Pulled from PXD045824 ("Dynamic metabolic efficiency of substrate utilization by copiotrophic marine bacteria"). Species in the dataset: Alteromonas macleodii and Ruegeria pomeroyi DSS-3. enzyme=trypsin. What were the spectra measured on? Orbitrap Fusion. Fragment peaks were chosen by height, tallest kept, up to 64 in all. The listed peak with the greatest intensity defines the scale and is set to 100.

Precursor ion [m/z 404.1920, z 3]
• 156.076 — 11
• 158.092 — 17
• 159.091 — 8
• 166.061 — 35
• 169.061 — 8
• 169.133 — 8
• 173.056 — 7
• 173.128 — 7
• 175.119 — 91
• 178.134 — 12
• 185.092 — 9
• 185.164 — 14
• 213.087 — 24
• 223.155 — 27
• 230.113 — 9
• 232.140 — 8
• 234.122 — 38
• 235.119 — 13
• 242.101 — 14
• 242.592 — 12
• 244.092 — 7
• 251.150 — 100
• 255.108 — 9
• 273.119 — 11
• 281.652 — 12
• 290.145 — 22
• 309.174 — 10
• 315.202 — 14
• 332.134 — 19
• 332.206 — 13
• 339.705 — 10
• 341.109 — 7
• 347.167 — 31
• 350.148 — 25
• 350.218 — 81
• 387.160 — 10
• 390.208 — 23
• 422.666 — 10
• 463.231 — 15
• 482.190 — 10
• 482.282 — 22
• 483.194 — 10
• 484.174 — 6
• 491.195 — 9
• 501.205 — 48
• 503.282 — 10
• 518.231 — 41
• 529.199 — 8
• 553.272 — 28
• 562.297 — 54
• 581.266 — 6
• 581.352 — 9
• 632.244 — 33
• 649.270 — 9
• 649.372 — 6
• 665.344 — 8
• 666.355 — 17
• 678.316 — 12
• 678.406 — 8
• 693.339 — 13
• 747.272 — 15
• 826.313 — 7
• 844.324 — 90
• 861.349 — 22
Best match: VLHPDMNGGDR (confidence 99%)
Calculated mass: 1209.5561 Da
Explained intensity: 67%
Source protein: DnaJ domain protein (SPO2850, Q5LPJ8)
Position in protein: 173-183
Species: Ruegeria pomeroyi
Fragment matches:
- y(1), 175.12
- y(2), 290.15
- y(3), 347.17
- y(5), 518.23
- y(6), 649.27
- y(8), 861.35
- b(3), 350.22
- b(5), 562.30
- b(5)^2+, 281.65
- b(6), 693.34
- y(1)-NH3, 158.09
- y(2)-NH3, 273.12
- y(4)-NH3, 387.16
- y(5)-NH3, 501.21
- y(6)-NH3, 632.24
- y(7)-NH3, 747.27
- y(8)-NH3, 844.32
- y(8)-NH3^2+, 422.67
- y(9)-NH3^2+, 491.20
- b(3)-H2O, 332.21
- a(2), 185.16
- a(6), 665.34
- GD internal, 173.06
- PD-CO internal, 185.09
- PD internal, 213.09
- LH-CO internal, 223.16
- HP internal, 235.12
- LH internal, 251.15
- HPD internal, 350.15
- LHPD internal, 463.23